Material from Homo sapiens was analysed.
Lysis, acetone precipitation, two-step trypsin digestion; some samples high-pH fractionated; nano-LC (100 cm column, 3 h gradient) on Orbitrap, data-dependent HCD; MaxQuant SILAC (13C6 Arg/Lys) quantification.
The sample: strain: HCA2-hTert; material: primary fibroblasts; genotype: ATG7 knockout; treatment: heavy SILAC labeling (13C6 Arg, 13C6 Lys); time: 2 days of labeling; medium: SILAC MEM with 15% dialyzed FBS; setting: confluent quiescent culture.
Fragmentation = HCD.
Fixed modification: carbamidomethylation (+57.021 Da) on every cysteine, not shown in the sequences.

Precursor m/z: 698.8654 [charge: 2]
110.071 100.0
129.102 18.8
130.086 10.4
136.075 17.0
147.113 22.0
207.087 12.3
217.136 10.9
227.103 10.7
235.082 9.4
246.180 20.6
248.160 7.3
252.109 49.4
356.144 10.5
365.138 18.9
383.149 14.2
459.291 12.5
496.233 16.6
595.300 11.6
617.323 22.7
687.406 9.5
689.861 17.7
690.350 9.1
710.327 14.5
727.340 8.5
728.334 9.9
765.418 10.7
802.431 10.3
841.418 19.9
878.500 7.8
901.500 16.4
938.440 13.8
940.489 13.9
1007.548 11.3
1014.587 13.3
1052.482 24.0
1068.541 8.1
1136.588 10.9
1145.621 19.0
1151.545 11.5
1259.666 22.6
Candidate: HNMIVDLDNVVK [99%]
Modifications: none
Theoretical neutral mass: 1395.7180 Da
Error: -1.3 ppm
Share of listed intensity explained: 72%
Backbone bonds with an ion: 10 of 11
Protein's organism: Homo sapiens
Annotation: immonium H 110.071, b2 252.109, b9 1052.482, y11 1259.666, y1 147.113, y2 246.180, y10 1145.621, b3-H2O 365.138, y1-H2O 129.102, p-H2O++ 689.861, b4 496.233, y8 901.500, b6 710.327, b3 383.149, b8 938.440, y9 1014.587, y4 459.291, b5 595.300, b10 1151.545, y1-NH3 130.086, y7 802.431, y6 687.406, b2-NH3 235.082, p-NH3++ 690.350